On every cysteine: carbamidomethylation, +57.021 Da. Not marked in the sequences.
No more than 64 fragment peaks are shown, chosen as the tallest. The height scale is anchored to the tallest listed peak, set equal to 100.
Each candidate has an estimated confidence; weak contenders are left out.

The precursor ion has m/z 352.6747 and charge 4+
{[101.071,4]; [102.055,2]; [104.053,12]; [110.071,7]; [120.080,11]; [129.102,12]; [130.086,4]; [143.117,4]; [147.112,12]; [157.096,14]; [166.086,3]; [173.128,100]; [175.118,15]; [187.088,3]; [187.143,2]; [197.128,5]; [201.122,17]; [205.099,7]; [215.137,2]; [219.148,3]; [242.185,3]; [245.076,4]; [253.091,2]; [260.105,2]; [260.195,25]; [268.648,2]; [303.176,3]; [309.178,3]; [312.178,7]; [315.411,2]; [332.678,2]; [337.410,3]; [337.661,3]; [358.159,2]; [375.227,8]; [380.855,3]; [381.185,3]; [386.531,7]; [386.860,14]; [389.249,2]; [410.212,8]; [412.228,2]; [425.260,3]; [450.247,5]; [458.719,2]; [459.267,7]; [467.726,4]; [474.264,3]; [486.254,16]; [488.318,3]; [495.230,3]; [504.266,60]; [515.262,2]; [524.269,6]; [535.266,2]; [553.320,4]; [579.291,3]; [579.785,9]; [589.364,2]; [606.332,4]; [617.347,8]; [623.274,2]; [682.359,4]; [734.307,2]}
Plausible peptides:
1. TMQLDHEQLHR - confident, 99%
PTMs: none
Elemental formula: C58H94N20O19S
Monoisotopic mass: 1406.6725 Da
Error: -2.0 ppm
Share of listed intensity explained: 21%
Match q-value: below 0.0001
Labelled peaks:
175.118: y1
104.053: immonium M
579.785: y9-NH3^2
410.212: y6^2
205.099: a2
312.178: y2
110.071: immonium H
524.269: y8^2
467.726: y7^2
682.359: y5
101.071: immonium Q
553.320: y4
425.260: y3
579.291: y9-H2O^2
332.678: y5-H2O^2
102.055: immonium E
515.262: y8-H2O^2
458.719: y7-H2O^2
268.648: y4-NH3^2

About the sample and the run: Experimental condition: organism: Synechococcus; treatment: cyanophage infection. Digested with trypsin. The spectra come from Q Exactive, and fragmentation was by HCD.